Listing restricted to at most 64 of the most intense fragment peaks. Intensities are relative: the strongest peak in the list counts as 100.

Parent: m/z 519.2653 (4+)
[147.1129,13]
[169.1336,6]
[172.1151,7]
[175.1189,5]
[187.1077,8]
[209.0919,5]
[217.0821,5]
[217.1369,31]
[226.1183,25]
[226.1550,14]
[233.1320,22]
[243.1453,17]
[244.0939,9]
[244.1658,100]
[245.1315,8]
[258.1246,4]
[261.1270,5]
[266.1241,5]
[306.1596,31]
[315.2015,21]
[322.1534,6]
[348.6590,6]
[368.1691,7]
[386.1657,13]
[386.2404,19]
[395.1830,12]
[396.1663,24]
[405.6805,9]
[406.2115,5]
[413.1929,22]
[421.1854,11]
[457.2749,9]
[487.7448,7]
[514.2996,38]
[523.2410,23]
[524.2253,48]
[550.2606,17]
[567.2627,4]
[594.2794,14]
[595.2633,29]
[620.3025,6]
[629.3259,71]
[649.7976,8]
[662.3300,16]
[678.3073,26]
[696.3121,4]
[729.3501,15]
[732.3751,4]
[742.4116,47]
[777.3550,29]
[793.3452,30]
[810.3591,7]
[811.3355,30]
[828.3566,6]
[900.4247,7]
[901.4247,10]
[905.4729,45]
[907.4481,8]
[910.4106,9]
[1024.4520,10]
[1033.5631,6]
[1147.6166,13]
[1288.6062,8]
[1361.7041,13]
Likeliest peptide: QFHQATDVNKYIN[Deamidated]GAAAPK
Probability correct: 99%
PTMs: deamidation on N13 | Formula: C92H140N26O29 | Theoretical neutral mass: 2073.0280 Da | Cleavages seen: 14 of 18 | Source protein: Nucleoporin POM33 (SMACR_00774, A0A8S8ZVA8) | Protein's organism: Sordaria macrospora
Matched peaks: y1+ at 147.1129, internal TD at 217.0821, y2-H2O+ at 226.1550, internal NK at 243.1453, internal N[Deamidated]GA at 244.0939, y2+ at 244.1658, b2-H2O+ at 258.1246, internal HQ at 266.1241, y3+ at 315.2015, b6-NH3++ at 348.6590, y4+ at 386.2404, b3-H2O+ at 395.1830, b3-NH3+ at 396.1663, b7-H2O++ at 405.6805, internal NKY at 406.2115, b3+ at 413.1929, y5+ at 457.2749, y6+ at 514.2996, b4-H2O+ at 523.2410, b4-NH3+ at 524.2253, b5-H2O+ at 594.2794, b5-NH3+ at 595.2633, y7+ at 629.3259, b6-NH3+ at 696.3121, y8+ at 742.4116, b7-H2O+ at 810.3591, b7-NH3+ at 811.3355, b7+ at 828.3566, y9+ at 905.4729, b8-NH3+ at 910.4106, b9-NH3+ at 1024.4520, y10+ at 1033.5631, y11+ at 1147.6166, y13+ at 1361.7041

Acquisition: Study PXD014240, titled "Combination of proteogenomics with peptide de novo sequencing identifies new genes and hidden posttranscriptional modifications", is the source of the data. Sample organism: Sordaria macrospora. Recorded for this sample: strain: R19027 (wild type); genotype: wild type; genome: PRJNA391581; material: mycelium; time: 7 days; medium: BMM liquid medium; method: trypsin digestion, pH 8. Digestion was done with trypsin.